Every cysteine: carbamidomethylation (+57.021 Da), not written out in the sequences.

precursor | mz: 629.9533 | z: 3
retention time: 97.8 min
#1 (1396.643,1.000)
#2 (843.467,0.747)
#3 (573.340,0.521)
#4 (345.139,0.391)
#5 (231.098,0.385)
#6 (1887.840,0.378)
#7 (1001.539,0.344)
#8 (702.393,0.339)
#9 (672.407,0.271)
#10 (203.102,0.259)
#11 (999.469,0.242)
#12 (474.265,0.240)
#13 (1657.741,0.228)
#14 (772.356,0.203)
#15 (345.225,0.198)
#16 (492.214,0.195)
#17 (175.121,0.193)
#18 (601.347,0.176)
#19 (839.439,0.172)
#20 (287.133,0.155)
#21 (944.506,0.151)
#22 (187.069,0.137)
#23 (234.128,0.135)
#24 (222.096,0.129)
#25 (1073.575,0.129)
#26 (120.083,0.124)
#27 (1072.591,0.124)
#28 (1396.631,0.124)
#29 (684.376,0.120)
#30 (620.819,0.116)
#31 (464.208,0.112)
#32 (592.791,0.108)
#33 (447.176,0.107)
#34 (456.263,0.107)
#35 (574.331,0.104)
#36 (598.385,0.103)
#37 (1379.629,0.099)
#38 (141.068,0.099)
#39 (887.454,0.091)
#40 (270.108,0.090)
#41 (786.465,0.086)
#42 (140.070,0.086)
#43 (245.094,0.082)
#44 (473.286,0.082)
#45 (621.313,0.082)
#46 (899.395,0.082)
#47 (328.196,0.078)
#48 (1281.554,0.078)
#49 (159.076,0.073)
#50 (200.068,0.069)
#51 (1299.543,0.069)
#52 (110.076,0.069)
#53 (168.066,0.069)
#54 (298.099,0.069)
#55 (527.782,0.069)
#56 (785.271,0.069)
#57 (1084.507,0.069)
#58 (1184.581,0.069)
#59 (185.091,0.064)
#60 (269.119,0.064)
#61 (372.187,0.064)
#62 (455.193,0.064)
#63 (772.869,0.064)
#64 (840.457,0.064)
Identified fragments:
* 175.121 = y1 +R
* 473.286 = y4 +NLA
* 601.347 = y5 +Q
* 702.393 = y6 +T
* 839.439 = y7 +H
* 999.469 = y8 +C
* 1184.581 = y10 +GQ
* 592.791 = y10++
* 1396.643 = y12 +PD
* 772.356 = y13++ +F
* 1657.741 = y14 +N
* 231.098 = b2 +TE
* 345.139 = b3 +N
* 492.214 = b4 +F
* 456.263 = y4-NH3
* 684.376 = y6-H2O
* 1281.554 = y11-H2O
* 1379.629 = y12-NH3
* 203.102 = a2
* 1887.840 = precursor
* 270.108 = internal-PDG
* 298.099 = internal-CH
* 120.083 = immonium F
Likeliest peptide: TENFPDGQCHTQNLAR, probability 99%
Mods: only the fixed ones | Elemental formula: C77H118N26O28S | Monoisotopic mass: 1886.8330 Da | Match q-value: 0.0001 | Precursor neutral mass: 1886.838 Da | Residues the ladder does not order: T1-E2, P5-D6, G7-Q8, N13-A15
Likely co-fragmented peptide: GEAGTGNVVEAVR (2+), giving y3 345.225, y5 573.340, y6 672.407, y8 843.467, y10 1001.539

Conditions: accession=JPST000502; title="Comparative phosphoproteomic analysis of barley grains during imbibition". Embryos from imbibed half-grains were extracted in 8 M urea, digested with Lys-C and trypsin, and SDB-XC desalted. Phosphopeptides were enriched by HAMMOC titania tips and analysed by LC-MS/MS on a TripleTOF 5600. Sample conditions: organism: Hordeum vulgare; strain: Golden Promise; material: embryo; extract: phosphopeptide enrichment (HAMMOC, titania). Protease: trypsin. Tandem mass spectra were obtained on TripleTOF 5600.